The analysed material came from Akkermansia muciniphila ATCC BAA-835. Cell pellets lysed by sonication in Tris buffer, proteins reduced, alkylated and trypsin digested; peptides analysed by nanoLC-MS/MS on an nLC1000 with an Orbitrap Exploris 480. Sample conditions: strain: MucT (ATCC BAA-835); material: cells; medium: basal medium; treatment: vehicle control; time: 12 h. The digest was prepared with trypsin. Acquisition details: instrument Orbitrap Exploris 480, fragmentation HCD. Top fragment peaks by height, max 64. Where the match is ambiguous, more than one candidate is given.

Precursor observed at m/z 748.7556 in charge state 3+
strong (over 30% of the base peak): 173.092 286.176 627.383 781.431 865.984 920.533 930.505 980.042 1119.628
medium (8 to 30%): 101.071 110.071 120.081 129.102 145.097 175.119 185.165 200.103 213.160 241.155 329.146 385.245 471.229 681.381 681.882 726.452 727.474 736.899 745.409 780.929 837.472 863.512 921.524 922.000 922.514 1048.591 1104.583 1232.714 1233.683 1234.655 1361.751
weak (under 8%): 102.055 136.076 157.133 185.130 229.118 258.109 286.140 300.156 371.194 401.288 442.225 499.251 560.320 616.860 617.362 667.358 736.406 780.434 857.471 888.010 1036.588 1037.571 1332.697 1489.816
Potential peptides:
  TAIVEGLAQEIAQGHVPELLR - 90%
Mods: none
Calculated mass: 2243.2274 Da
Error: +7.8 ppm
Share of listed intensity explained: 81%
Backbone bonds with an ion: 17 of 20
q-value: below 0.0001
Order not fixed by the main ion series: T1-A2, P17-E18
Annotation:
175.119: y1
401.288: y3
627.383: y5
726.452: y6
863.512: y7
920.533: y8
1048.591: y9
1119.628: y10
560.320: y10^2
1232.714: y11
616.860: y11^2
1361.751: y12
681.381: y12^2
1489.816: y13
745.409: y13^2
780.929: y14^2
837.472: y15^2
865.984: y16^2
930.505: y17^2
980.042: y18^2
1036.588: y19^2
173.092: b2
286.176: b3
385.245: b4
736.406: y13-18^2
736.899: y13-17^2
857.471: y16-17^2
145.097: a2
157.133: AI-28 internal
185.130: AI internal
185.165: IV-28 internal
200.103: AQ internal
213.160: IV internal
229.118: VE internal
258.109: QE internal
286.140: VEG internal
300.156: EGL internal
329.146: AQE internal
371.194: QEI internal
101.071: Imm-Q
102.055: Imm-E
110.071: Imm-H
617.362: y11^2+i
681.882: y12^2+i
781.431: y14^2+i